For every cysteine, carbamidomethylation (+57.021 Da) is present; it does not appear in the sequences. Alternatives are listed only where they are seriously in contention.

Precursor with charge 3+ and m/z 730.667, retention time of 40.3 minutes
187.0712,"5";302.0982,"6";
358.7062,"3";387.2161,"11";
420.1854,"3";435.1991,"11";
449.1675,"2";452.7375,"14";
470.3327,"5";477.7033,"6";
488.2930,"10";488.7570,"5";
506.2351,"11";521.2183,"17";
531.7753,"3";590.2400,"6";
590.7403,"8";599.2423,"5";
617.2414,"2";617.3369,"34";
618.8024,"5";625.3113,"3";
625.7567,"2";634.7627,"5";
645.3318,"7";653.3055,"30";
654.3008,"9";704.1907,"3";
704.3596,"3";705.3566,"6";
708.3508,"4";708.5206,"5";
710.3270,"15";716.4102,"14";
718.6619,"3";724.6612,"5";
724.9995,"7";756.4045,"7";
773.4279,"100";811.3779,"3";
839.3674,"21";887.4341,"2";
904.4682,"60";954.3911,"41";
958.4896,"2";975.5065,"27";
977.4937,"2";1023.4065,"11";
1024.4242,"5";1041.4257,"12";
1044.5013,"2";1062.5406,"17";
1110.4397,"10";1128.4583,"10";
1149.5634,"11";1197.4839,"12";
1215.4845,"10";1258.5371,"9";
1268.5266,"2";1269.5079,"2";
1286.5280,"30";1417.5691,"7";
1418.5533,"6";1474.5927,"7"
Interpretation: RYDAFGEDSSSAMGVENRAK, 0.99
Modified residues: none | Calculated monoisotopic mass: 2188.9807 Da | Explained intensity: 88% | Species: Homo sapiens | Observed mass: 2188.979 Da
Fragment ions:
187.0712,"5" <internal-DA>;302.0982,"6" <internal-GED>;
358.7062,"3" <y6 2+>;387.2161,"11" <y7 2+>;
420.1854,"3" <b7 2+>;435.1991,"11" <b3>;
449.1675,"2" <internal-FGED>;452.7375,"14" <y8 2+>;
470.3327,"5" <none>;477.7033,"6" <b8 2+>;
488.2930,"10" <y4>;488.7570,"5" <none>;
506.2351,"11" <b4>;521.2183,"17" <b9 2+>;
531.7753,"3" <y10 2+>;590.2400,"6" <none>;
590.7403,"8" <none>;599.2423,"5" <b11-H2O 2+>;
617.2414,"2" <none>;617.3369,"34" <y5>;
618.8024,"5" <y12 2+>;625.3113,"3" <a5>;
625.7567,"2" <none>;634.7627,"5" <b12-H2O 2+>;
645.3318,"7" <none>;653.3055,"30" <b5>;
654.3008,"9" <none>;704.1907,"3" <none>;
704.3596,"3" <none>;705.3566,"6" <none>;
708.3508,"4" <none>;708.5206,"5" <none>;
710.3270,"15" <b6>;716.4102,"14" <y6>;
718.6619,"3" <none>;724.6612,"5" <parent-H2O 3+>;
724.9995,"7" <parent-NH3 3+>;756.4045,"7" <y7-NH3>;
773.4279,"100" <y7>;811.3779,"3" <a7>;
839.3674,"21" <b7>;887.4341,"2" <y8-NH3>;
904.4682,"60" <y8>;954.3911,"41" <b8>;
958.4896,"2" <none>;975.5065,"27" <y9>;
977.4937,"2" <none>;1023.4065,"11" <b9-H2O>;
1024.4242,"5" <none>;1041.4257,"12" <b9>;
1044.5013,"2" <none>;1062.5406,"17" <y10>;
1110.4397,"10" <b10-H2O>;1128.4583,"10" <b10>;
1149.5634,"11" <y11>;1197.4839,"12" <b11-H2O>;
1215.4845,"10" <b11>;1258.5371,"9" <a12>;
1268.5266,"2" <b12-H2O>;1269.5079,"2" <b12-NH3>;
1286.5280,"30" <b12>;1417.5691,"7" <b13>;
1418.5533,"6" <none>;1474.5927,"7" <b14>

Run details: The analysed material came from Homo sapiens. Conditions of this sample: strain: U2OS; treatment: untreated; time: 0 h; extract: His10-SUMO-2 conjugate purification (denaturing). The spectra were recorded with HCD fragmentation.